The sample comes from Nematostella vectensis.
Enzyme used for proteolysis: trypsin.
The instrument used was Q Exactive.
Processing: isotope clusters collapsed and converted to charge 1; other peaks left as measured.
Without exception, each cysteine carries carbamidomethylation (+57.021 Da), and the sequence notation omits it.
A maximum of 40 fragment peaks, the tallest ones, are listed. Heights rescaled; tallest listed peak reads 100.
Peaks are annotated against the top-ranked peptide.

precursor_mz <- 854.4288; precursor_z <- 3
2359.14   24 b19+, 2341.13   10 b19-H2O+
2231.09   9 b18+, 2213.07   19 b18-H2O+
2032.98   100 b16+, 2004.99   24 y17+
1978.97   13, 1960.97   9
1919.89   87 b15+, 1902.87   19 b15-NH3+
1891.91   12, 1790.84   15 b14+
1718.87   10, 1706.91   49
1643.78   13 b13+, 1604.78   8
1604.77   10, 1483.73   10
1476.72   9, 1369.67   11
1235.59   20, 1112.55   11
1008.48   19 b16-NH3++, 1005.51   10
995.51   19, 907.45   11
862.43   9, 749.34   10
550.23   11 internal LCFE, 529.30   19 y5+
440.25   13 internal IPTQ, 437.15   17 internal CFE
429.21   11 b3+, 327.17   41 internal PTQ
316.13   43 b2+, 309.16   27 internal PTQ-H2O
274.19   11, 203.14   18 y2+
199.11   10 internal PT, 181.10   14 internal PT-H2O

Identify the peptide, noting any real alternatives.
1) WEIQDNKNKDVLCFEIPTQIA, probability 0.99

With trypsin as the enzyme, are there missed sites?
Cleavage did not occur after K7 and K9; the total is 2.

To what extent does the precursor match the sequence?
The error is +0.5 ppm, given a calculated m/z of 854.4283.